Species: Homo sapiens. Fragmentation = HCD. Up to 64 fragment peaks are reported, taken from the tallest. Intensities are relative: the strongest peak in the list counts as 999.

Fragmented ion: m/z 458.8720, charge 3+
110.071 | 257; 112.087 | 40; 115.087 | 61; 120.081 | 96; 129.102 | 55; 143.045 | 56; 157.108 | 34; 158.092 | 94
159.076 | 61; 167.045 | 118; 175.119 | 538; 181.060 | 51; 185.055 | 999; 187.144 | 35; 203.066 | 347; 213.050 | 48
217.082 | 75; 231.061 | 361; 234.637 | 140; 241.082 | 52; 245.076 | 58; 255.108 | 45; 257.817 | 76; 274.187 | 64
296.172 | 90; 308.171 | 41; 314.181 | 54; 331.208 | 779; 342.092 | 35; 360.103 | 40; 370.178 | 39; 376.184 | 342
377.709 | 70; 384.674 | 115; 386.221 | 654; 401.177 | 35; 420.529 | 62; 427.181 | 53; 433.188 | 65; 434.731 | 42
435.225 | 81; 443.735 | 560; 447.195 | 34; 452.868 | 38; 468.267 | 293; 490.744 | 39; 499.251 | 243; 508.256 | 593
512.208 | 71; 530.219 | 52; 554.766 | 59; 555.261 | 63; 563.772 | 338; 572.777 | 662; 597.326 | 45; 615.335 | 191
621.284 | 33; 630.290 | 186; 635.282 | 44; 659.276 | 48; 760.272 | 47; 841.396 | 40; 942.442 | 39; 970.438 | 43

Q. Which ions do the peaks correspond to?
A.
* 175.119 = y1 +R
* 274.187 = y2 +V
* 331.208 = y3 +G
* 468.267 = y4 +H
* 234.637 = y4 2+
* 615.335 = y5 +F
* 308.171 = y5 2+
* 386.221 = y6 2+ +R
* 443.735 = y7 2+ +D
* 508.256 = y8 2+ +E
* 572.777 = y9 2+ +E
* 630.290 = y10 2+ +D
* 420.529 = y10 3+
* 231.061 = b2 +DD
* 360.103 = b3 +E
* 760.272 = b6 +EDR
* 157.108 = y1-H2O
* 158.092 = y1-NH3
* 314.181 = y3-NH3
* 377.709 = y6-NH3 2+
* 434.731 = y7-H2O 2+
* 435.225 = y7-NH3 2+
* 499.251 = y8-H2O 2+
* 563.772 = y9-H2O 2+
* 621.284 = y10-H2O 2+
* 213.050 = b2-H2O
* 342.092 = b3-H2O
* 203.066 = a2
* 452.868 = prec-H2O 3+
* 217.082 = DE-CO internal
* 245.076 = DE internal
* 401.177 = EDR internal
* 530.219 = EEDR internal
* 110.071 = immonium H
* 112.087 = immonium R-NH3
* 120.081 = immonium F

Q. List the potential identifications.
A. DDEEDRFHGVR
Probability: 99%